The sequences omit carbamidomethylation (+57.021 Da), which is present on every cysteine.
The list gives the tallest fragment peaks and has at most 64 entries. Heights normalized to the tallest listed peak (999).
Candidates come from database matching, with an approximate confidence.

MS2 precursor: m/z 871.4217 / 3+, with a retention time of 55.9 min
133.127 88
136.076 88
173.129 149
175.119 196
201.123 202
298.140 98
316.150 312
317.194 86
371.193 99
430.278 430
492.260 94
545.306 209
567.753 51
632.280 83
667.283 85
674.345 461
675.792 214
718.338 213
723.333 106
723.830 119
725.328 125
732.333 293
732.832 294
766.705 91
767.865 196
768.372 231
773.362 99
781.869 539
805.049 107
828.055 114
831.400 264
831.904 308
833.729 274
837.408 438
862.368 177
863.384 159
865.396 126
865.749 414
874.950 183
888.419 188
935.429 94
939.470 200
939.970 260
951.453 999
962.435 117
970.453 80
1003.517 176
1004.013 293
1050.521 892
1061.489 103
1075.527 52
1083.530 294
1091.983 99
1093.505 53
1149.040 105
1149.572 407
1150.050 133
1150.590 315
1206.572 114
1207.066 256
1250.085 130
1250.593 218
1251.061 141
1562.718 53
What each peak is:
- 136.076: imm Y
- 173.129: a2
- 175.119: y1
- 201.123: b2
- 298.140: b3-H2O
- 316.150: b3
- 317.194: y3
- 371.193: internal-DLAA
- 430.278: y4
- 545.306: y5
- 567.753: b9^2
- 632.280: b10^2
- 667.283: b11-NH3^2
- 674.345: y6
- 675.792: b11^2
- 723.333: b12-H2O^2
- 723.830: b12-NH3^2
- 732.333: b12^2
- 732.832: b12^2+i
- 773.362: b13-NH3^2
- 781.869: b13^2
- 831.400: b14^2
- 831.904: b14^2+i
- 833.729: y21^3
- 837.408: y7
- 865.749: parent-NH3^3
- 874.950: y15^2
- 888.419: b15^2
- 939.470: y16^2
- 939.970: y16^2+i
- 951.453: y8
- 1003.517: y17^2
- 1004.013: y17^2+i
- 1050.521: y9
- 1083.530: y18^2
- 1091.983: b18^2
- 1149.040: y19^2
- 1149.572: y10
- 1206.572: y20^2
- 1207.066: y20^2+i
- 1250.085: y21^2
- 1250.593: y21^2+i
- 1562.718: b13
Best candidate: ISDMCKENRESLVVNYEDLAAR
Reliability: 0.99
Modifications: only the fixed ones
Error: +2.4 ppm
Cleavages seen: 19 of 21
Protein match: DNA replication licensing factor MCM2 (MCM2, P49736)

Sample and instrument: The material is from Homo sapiens. The sample was digested using trypsin. Precursors were fragmented using HCD.